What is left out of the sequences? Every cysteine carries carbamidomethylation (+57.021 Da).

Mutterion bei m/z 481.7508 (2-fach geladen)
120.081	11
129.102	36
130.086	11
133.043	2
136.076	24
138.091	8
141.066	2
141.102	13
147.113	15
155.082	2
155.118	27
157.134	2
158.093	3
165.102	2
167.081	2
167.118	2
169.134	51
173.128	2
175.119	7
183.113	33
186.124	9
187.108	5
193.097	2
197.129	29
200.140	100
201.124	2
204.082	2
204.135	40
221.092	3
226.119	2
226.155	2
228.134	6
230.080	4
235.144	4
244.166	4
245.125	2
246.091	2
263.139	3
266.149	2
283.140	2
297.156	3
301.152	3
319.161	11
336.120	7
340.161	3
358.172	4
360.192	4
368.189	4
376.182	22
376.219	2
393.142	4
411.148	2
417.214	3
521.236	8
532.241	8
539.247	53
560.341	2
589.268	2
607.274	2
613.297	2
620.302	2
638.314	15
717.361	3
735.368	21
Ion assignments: 129.102 [y1-H2O] | 130.086 [y1-NH3] | 136.076 [Imm-Y] | 147.113 [y1] | 169.134 [internal-PV-CO] | 186.124 [y2-H2O] | 187.108 [y2-NH3] | 193.097 [internal-YG-CO] | 197.129 [internal-PV] | 200.140 [a2] | 204.135 [y2] | 221.092 [internal-YG] | 228.134 [b2] | 235.144 [internal-VY-CO] | 263.139 [internal-VY] | 301.152 [y3-H2O] | 319.161 [y3] | 336.120 [internal-YGD] | 358.172 [y4-H2O] | 360.192 [internal-PVY] | 368.189 [y7 2+] | 376.182 [y4] | 393.142 [internal-YGDG] | 417.214 [internal-PVYG] | 521.236 [y5-H2O] | 532.241 [internal-PVYGD] | 539.247 [y5] | 620.302 [y6-H2O] | 638.314 [y6] | 717.361 [y7-H2O] | 735.368 [y7]
Rank 1: NLPVYGDGK (0.99)
Modified residues: none; Molecular formula: C43H67N11O14; Calculated monoisotopic mass: 961.4869 Da; Precursor mass error: +0.2 ppm; Share of listed intensity explained: 76%; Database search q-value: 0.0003; Protein match: dTDP-glucose 4,6-dehydratase (rfbB, Q73MR6); Protein positions: 221-229; Taxon: Treponema denticola

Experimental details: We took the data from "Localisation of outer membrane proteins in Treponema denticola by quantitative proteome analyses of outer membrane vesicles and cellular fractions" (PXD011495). Biological source: Treponema denticola ATCC 35405. Protein digestion was performed with trypsin. Fragmentation: HCD; instrument: Q Exactive.